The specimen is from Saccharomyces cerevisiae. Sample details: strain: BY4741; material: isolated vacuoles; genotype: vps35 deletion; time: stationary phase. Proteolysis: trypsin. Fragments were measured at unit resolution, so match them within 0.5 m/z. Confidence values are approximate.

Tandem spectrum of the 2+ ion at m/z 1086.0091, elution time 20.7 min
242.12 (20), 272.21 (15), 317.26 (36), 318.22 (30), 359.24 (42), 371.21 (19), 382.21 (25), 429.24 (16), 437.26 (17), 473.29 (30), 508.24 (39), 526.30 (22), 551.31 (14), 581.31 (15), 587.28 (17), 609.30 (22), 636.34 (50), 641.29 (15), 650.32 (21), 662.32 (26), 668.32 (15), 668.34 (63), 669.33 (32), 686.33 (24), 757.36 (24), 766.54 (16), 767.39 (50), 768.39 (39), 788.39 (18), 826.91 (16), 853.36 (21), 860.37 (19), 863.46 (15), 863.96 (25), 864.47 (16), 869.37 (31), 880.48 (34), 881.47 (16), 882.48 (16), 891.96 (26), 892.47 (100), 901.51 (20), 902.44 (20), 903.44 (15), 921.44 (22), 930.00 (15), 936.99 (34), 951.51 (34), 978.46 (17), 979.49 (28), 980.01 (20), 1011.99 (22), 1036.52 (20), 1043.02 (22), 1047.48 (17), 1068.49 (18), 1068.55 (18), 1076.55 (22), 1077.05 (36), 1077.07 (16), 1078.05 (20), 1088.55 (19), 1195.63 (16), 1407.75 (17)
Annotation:
  272.21 y2
  359.24 y3
  371.21 b4-H2O
  429.24 b5-NH3
  473.29 y4
  526.30 b6-NH3
  636.34 y5
  757.36 b9-NH3
  767.39 y6
  863.46 y7-NH3 or y16++
  880.48 y7
  881.47 y7 isotope
  891.96 y17++
  921.44 b10
  951.51 y8
  978.46 b11
  1036.52 y20++
  1077.05 p-H2O++
Assignment: VN(deam)SSGPGSSFGELALMYNSPR
Reliability: 80%
Could also be: none